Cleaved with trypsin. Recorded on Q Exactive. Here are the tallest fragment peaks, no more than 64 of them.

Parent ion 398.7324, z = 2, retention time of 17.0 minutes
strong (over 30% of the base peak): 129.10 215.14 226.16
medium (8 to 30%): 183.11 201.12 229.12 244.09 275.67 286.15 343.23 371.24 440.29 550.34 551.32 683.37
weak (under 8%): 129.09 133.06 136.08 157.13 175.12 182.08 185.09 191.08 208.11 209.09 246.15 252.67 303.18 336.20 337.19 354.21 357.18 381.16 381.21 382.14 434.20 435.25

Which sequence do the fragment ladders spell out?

For precursor m/z 398.7324 and charge 2+: neutral mass 795.450 Da.

We read the y series from the C-terminus, starting from water plus a proton (19.018):
y2 215.14: +196.12 = a gap (could be P + V, in either order)
y3 343.23: +128.09 = K
y4 440.29: +97.06 = P
y6 683.37: +243.08 = a gap (could be D + Q, or E + N, in either order)
What remains between the final y ion and the whole peptide (MH+)? 113.09 = L/I

b ions read from the N-terminal end; the starting point is a proton (1.007):
b2 229.12: +228.11 = a gap (could be D + L/I, or E + V, or M + P, in either order)
b3 357.18: +128.06 = Q

Across the two ladders, b 229.12 to the complement of y 683.37: 115.03 = D

Combined: LDQPK{196.12}. These steps give only the mass of each gap. I and L are not distinguished.

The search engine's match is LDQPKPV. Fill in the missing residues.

- PV: calculated 196.121, observed 196.12
The peptide's calculated mass is 795.449 Da.

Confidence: firm
Peaks accounted for:
mz,ion
201.12,a2
215.14,y2
226.16,int PK
229.12,b2
244.09,int DQ
343.23,y3
354.21,int QPK
357.18,b3
440.29,y4
551.32,y5-NH3
683.37,y6